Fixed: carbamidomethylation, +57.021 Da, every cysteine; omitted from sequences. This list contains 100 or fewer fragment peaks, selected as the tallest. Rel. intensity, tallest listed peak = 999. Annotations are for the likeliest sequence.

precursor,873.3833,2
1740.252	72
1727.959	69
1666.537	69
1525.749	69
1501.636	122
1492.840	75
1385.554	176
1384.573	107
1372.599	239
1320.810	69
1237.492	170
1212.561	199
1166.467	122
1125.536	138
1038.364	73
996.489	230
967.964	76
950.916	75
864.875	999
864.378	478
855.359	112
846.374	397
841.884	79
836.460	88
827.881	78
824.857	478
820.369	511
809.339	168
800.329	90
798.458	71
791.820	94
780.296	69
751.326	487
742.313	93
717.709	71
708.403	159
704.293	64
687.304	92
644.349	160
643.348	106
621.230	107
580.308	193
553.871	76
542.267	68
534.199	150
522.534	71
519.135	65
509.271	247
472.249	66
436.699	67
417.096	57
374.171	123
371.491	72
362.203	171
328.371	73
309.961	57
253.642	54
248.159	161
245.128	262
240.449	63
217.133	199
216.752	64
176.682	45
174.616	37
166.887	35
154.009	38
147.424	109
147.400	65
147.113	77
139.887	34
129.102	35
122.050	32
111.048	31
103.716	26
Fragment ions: y1 +K at 147.113 | y2 +T at 248.159 | y3 +N at 362.203 | y4 +F at 509.271 | y5 +A at 580.308 | y6 +K at 708.403 | y7 +Q at 836.460 | y8 +C at 996.489 | y9 +E at 1125.536 | y10 +S at 1212.561 | y11 +C at 1372.599 | y12 +E at 1501.636 | y12++ at 751.326 | y13++ +F at 824.857 | b2 +PF at 245.128 | b3 +E at 374.171 | b4 +C at 534.199 | b5 +S at 621.230 | b8 +ECQ at 1038.364 | b9 +K at 1166.467 | b10 +A at 1237.492 | b11 +F at 1384.573 | b13++ +NT at 800.329 | y1-H2O at 129.102 | y12-H2O++ at 742.313 | b13-NH3++ at 791.820 | a2 at 217.133 | precursor-H2O++ at 864.378 | precursor-NH3++ at 864.875
Proposed peptides:
1. PFECSECQKAFNTK [99%]
Modified residues: only the fixed ones | Formula: C74H112N20O25S2 | Calculated monoisotopic mass: 1744.7549 Da | Precursor error: -1.6 ppm | Precursor neutral mass: 1744.752 Da

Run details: Experimental condition: run type: standard. Frag. method: HCD. Source: synthetic peptides.